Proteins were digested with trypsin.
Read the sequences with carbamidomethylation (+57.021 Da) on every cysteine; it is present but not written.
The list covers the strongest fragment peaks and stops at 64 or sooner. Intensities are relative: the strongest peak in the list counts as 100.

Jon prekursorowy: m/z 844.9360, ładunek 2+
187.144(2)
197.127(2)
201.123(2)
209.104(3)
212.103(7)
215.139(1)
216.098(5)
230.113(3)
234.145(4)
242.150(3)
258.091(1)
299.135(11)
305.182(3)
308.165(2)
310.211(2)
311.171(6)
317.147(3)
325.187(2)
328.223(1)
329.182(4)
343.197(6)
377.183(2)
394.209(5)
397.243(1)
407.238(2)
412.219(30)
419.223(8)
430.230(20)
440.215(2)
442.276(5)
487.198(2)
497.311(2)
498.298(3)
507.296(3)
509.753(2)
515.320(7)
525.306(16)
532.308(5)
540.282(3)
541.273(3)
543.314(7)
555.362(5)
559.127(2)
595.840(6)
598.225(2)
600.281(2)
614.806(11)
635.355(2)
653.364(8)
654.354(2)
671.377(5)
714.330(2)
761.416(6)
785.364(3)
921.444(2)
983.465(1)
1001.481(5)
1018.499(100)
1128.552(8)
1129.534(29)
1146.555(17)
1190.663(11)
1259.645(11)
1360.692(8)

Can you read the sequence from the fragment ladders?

Converting the precursor at m/z 844.9360 (2+) to neutral mass gives 1687.857 Da.

The y series is read from the C-terminus and starts from water plus a proton (19.018):
y2 234.145: +215.127 = possibly K + S (order not shown)
y3 305.182: +71.037 = A
y4 419.223: +114.041 = N
y5 532.308: +113.085 = L/I
y7 761.416: +229.108 = possibly Q + T (order not shown)
y8 921.444: +160.028 = C(+57.02)
y9 1018.499: +97.055 = P
y10 1146.555: +128.056 = Q
y11 1259.645: +113.090 = L/I
y12 1360.692: +101.047 = T
Taking the last y ion from MH+ leaves 328.17 = a stretch that the mass alone does not identify

b-ion ladder, read starting at the N-terminus, from a single proton (1.007):
b2 201.123: +200.116 = possibly L/I + S, or T + V (order not shown)
b3 329.182: +128.059 = Q
b4 430.230: +101.048 = T
b5 543.314: +113.084 = L/I
b6 671.377: +128.063 = Q

Result: <gap 200.116>QTLQPC<gap 229.108>LNA<gap 215.127>, incomplete where a mass is shown. Read L as L or I.

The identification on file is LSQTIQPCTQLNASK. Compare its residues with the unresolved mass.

200.116 = LS (calculated 200.116)
229.108 = TQ (calculated 229.106)
215.127 = SK (calculated 215.127)
Calculated mass 1687.856 Da; observed 1687.857 Da.

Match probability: 99%
Annotation:
187.144 int. TI-CO
197.127 int. TI-H2O
201.123 b2
212.103 int. QT-H2O
215.139 int. TI
216.098 int. SQ
230.113 int. QT
234.145 y2
242.150 int. IQ
258.091 int. PC
299.135 int. SQT-H2O
305.182 y3
311.171 b3-H2O
317.147 int. SQT
325.187 int. QTI-H2O
329.182 b3
343.197 int. QTI
412.219 b4-H2O
419.223 y4
430.230 b4
487.198 int. QPCT
509.753 y9++
515.320 a5
525.306 b5-H2O
532.308 y5
543.314 b5
600.281 int. PCTQL
653.364 b6-H2O
671.377 b6
761.416 y7
921.444 y8
1001.481 y9-NH3
1018.499 y9
1128.552 y10-H2O
1129.534 y10-NH3
1146.555 y10
1259.645 y11
1360.692 y12